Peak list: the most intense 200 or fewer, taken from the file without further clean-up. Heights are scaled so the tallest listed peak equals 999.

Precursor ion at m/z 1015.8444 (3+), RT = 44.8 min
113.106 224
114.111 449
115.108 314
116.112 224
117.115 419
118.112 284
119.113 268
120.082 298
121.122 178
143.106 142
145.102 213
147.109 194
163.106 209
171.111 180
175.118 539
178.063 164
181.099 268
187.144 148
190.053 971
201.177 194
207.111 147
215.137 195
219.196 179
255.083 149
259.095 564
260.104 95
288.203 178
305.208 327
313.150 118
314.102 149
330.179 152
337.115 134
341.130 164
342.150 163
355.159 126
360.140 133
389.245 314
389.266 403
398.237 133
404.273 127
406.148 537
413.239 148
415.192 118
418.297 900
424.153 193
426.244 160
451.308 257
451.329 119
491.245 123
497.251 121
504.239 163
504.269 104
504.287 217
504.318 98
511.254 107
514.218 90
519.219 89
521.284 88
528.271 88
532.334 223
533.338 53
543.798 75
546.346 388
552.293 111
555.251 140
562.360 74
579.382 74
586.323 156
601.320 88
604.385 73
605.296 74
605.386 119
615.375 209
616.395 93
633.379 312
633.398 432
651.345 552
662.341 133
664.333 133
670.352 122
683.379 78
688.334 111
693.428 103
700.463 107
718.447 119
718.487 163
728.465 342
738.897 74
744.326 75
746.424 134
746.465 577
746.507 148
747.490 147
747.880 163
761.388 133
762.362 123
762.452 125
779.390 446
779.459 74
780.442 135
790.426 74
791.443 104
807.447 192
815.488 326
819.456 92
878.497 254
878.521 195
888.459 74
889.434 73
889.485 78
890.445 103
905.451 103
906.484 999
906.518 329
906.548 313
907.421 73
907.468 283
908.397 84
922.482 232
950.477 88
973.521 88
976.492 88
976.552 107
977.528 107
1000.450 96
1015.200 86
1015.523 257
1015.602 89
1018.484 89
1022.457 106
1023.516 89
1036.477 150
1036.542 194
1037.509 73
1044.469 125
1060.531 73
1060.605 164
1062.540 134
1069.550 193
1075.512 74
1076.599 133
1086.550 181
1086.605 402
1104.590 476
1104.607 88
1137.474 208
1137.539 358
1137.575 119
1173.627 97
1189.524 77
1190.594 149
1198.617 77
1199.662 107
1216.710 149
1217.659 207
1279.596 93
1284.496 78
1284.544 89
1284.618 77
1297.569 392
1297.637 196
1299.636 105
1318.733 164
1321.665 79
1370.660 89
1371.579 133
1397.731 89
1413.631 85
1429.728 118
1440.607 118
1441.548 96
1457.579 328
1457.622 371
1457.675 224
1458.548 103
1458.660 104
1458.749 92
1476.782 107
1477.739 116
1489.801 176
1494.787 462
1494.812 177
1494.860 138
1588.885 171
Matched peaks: {"175.118": "y1 +R", "288.203": "y2 +L", "389.245": "y3 +T", "504.287": "y4 +D", "651.345": "y5 +F", "779.390": "y6 +Q", "907.468": "y7 +Q", "1137.539": "y9 +TE", "1297.569": "y10 +C(cam)", "1457.622": "y11 +C(cam)", "418.297": "b1 +(itraq8)-I", "546.346": "b2 +Q", "633.379": "b3 +S", "746.465": "b4 +L", "906.518": "b5 +C(cam)", "1104.590": "b7 +PT", "1318.733": "b9 +IT", "1489.801": "b11 +GN", "1588.885": "b12 +V", "761.388": "y6-H2O", "762.362": "y6-NH3", "889.434": "y7-H2O", "890.445": "y7-NH3", "1018.484": "y8-H2O", "1279.596": "y10-H2O", "1440.607": "y11-NH3", "615.375": "b3-H2O", "728.465": "b4-H2O", "889.485": "b5-NH3", "1086.605": "b7-H2O", "1199.662": "b8-H2O", "605.386": "a3", "1076.599": "a7", "413.239": "int PTIT", "519.219": "int QQFD", "113.106": "tag reporter", "114.111": "tag reporter", "115.108": "tag reporter", "116.112": "tag reporter", "117.115": "tag reporter", "118.112": "tag reporter", "119.113": "tag reporter", "121.122": "tag reporter"}
Proposed sequence: (itraq8)-IQSLC(cam)PTITGNVC(cam)C(cam)TEQQFDTLR [secure, 99%]
Error: +14.5 ppm
Share of listed intensity explained: 34%
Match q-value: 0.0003
Stretches of unproven order: P6-T7, I8-T9, G10-N11, T15-E16

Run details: Organism: Arachis hypogaea. Conditions of this sample: run type: fraction series; material: shell; extract: high-pH reversed-phase peptide fraction; itraq channels: mixed treatment conditions. Enzyme used for proteolysis: trypsin. Data acquired on TripleTOF 5600.